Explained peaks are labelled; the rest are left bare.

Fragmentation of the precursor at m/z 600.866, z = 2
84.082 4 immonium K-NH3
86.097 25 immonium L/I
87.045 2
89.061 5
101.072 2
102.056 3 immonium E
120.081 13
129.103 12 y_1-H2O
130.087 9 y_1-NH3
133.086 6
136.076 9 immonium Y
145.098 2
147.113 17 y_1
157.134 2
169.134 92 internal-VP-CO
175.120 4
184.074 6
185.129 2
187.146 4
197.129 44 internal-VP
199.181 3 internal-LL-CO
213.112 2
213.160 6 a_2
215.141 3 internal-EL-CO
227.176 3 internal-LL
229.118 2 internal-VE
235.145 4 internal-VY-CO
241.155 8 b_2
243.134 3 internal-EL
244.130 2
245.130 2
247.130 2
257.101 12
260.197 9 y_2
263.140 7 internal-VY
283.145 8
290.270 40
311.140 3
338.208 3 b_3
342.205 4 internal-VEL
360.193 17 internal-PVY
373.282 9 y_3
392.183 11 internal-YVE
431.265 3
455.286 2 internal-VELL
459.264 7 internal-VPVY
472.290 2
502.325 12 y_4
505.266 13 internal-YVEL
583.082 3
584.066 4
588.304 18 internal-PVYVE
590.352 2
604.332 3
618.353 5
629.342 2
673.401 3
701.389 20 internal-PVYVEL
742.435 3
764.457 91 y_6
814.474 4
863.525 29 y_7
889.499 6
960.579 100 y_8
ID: [Formyl]-LVPVYVELLK [85%]; alternatively anything else [15%]
PTMs: formylation on the N-terminus; Backbone bonds with an ion: 7 of 9; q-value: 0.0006; From protein: 5-methyltetrahydropteroyltriglutamate--homocysteine S-methyltransferase (SMACR_05345, A0A8S8ZWH3); Species: Sordaria macrospora; Order taken from the database: L1-V2, Y5-V6

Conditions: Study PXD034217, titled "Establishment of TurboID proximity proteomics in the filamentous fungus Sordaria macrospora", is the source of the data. Species sampled: Sordaria macrospora. Mycelium ground in liquid nitrogen, lysed, SDS-denatured; biotinylated proteins enriched on Strep-Tactin Sepharose, short SDS-PAGE, in-gel trypsin digest, C18 StageTips; nanoLC C18 50 cm, Q Exactive HF, HCD, label-free quantification (MaxQuant). Recorded for this sample: material: mycelium; medium: Sordaria Westergaard's medium with 50 nM biotin and 40 mg/L arginine; time: 4 days growth; treatment: biotin boost 10 µM, 30 min; extract: biotin affinity purification (Strep-Tactin). The protease used was trypsin. Spectrometer: Q Exactive HF. Fragments with a clear isotope pattern were recalculated as singly charged ions.